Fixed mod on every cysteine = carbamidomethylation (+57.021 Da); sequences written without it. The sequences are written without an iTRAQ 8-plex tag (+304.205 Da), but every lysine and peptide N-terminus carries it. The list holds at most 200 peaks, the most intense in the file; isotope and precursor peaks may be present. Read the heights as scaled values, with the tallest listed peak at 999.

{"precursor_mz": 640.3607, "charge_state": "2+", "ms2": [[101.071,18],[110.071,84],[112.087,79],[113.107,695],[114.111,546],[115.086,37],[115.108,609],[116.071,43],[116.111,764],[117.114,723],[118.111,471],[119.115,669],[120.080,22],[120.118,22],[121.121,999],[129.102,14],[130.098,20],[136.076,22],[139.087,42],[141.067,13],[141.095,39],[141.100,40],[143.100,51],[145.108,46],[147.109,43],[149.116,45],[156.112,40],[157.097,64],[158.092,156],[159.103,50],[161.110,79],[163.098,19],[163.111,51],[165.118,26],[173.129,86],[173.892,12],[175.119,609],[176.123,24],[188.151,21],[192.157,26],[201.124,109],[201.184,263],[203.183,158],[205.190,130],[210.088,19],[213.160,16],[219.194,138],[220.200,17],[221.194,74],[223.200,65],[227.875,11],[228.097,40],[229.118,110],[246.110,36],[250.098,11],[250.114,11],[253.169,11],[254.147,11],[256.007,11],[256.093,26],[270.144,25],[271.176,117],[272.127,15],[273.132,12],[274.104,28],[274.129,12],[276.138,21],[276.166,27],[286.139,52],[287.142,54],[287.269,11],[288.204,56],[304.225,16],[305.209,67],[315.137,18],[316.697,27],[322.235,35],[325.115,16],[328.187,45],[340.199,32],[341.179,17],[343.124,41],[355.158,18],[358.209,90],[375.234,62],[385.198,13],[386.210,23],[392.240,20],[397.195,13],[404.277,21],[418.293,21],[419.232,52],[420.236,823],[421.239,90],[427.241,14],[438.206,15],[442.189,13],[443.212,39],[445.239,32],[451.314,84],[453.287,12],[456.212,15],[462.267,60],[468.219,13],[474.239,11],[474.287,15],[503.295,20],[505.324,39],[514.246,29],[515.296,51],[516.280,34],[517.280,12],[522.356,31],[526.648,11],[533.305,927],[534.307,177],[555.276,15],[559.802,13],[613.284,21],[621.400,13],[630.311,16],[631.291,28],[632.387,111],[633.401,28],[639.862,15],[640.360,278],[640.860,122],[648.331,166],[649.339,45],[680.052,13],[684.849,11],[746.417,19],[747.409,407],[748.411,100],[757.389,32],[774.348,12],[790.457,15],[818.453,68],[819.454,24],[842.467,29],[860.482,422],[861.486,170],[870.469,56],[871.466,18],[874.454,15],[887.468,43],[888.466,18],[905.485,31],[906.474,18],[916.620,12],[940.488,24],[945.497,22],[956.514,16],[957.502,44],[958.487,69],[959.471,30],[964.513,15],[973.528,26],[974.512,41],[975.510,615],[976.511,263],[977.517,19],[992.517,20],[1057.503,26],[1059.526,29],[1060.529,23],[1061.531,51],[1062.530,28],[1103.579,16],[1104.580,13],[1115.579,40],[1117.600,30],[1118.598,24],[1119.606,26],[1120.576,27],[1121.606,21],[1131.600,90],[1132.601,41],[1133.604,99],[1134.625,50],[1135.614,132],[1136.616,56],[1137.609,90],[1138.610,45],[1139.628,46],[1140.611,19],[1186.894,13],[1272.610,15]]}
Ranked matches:
  N(deam)IVDASSLR (firm)
Elemental formula: C47[13C]7H94N15[15N]O19 | Matched intensity: 68% | Bonds covered: 7 of 8 | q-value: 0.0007 | Protein: 40S ribosomal protein S26 (PTTT1_LOCUS31179, A0A8J9X8G4) | Location: 43-51 | Taxon: Phaeodactylum tricornutum | Measured neutral mass: 1278.707 Da | Order not shown by the fragments: I2-V3
Peaks accounted for:
imm. R-NH3	112.087
reporter	113.107
reporter	114.111
reporter	115.108
reporter	116.111
reporter	117.114
reporter	118.111
reporter	119.115
reporter	120.118
reporter	121.121
y1-NH3	158.092
int(SL-CO)	173.129
y1	175.119
y1 isotope	176.123
int(SL)	201.124
int(IV)	213.160
int(ASS-H2O)	228.097
int(ASS)	246.110
int(DAS-H2O)	256.093
y2-NH3	271.176
int(DAS)	274.104
int(VDA)	286.139
y2	288.204
int(IVD)	328.187
y3-NH3	358.209
y3	375.234
a1	392.240
b1	420.236
b1 isotope	421.239
y4-NH3	445.239
y4	462.267
a2	505.324
y5-H2O	515.296
y5-NH3	516.280
y5-NH3 isotope	517.280
y5	533.305
y5 isotope	534.307
y6-H2O	630.311
b3	632.387
parent++	640.360
parent++ isotope	640.860
y6	648.331
y6 isotope	649.339
b4	747.409
b4 isotope	748.411
a5	790.457
b5	818.453
b5 isotope	819.454
y8-H2O	842.467
y8	860.482
y8 isotope	861.486
b6-H2O	887.468
b6-H2O isotope	888.466
b6	905.485
b7-H2O	974.512
b7	992.517

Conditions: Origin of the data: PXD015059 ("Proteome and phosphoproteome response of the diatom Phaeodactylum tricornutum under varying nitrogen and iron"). The sample comes from Phaeodactylum tricornutum. The sample: material: cells. The digest was prepared with trypsin. The data come from LTQ Orbitrap Velos.